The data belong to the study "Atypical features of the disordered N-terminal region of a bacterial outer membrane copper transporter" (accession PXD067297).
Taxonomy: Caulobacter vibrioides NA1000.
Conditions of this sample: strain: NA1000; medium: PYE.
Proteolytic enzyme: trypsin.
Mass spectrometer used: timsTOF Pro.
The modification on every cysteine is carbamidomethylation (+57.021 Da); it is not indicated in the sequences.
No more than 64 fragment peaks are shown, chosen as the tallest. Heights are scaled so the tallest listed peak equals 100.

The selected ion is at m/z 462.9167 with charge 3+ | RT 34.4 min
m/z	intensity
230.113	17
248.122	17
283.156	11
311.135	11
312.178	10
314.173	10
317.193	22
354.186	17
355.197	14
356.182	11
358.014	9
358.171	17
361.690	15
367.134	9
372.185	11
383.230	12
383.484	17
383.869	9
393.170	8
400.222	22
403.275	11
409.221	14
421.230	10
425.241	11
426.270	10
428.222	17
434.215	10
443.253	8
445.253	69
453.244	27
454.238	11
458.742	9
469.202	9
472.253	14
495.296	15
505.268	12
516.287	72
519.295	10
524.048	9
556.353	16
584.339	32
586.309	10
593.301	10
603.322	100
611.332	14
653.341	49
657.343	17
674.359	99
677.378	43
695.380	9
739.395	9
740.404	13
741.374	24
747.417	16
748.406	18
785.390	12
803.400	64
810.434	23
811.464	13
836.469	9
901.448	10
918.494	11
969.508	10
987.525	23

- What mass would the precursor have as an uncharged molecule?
  It is 1385.728 Da, since (m/z − 1.00728) × 3 gives that value.

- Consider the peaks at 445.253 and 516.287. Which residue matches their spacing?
  The residue mass of alanine (A) is 71.037, which matches the gap of 71.034.

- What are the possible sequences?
  ASVAAALEASAQAAR
Estimated confidence: 0.99
Other contenders: none

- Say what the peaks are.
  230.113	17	internal ASA
248.122	17	?
283.156	11	?
311.135	11	?
312.178	10	?
314.173	10	internal ALE
317.193	22	y3
354.186	17	?
355.197	14	?
356.182	11	?
358.014	9	?
358.171	17	internal ASAQ
361.690	15	?
367.134	9	?
372.185	11	?
383.230	12	?
383.484	17	?
383.869	9	?
393.170	8	?
400.222	22	b5
403.275	11	?
409.221	14	?
421.230	10	?
425.241	11	?
426.270	10	?
428.222	17	y4-NH3
434.215	10	?
443.253	8	?
445.253	69	y4
453.244	27	b6-H2O
454.238	11	?
458.742	9	y9++
469.202	9	?
472.253	14	?
495.296	15	?
505.268	12	?
516.287	72	y5
519.295	10	?
524.048	9	?
556.353	16	?
584.339	32	b7
586.309	10	?
593.301	10	?
603.322	100	y6
611.332	14	?
653.341	49	?
657.343	17	?
674.359	99	y7
677.378	43	?
695.380	9	b8-H2O
739.395	9	?
740.404	13	?
741.374	24	?
747.417	16	?
748.406	18	?
785.390	12	y8-H2O
803.400	64	y8
810.434	23	?
811.464	13	?
836.469	9	?
901.448	10	?
918.494	11	?
969.508	10	y10-H2O
987.525	23	y10

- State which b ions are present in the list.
  b5 and b7.

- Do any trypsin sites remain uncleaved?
  None present.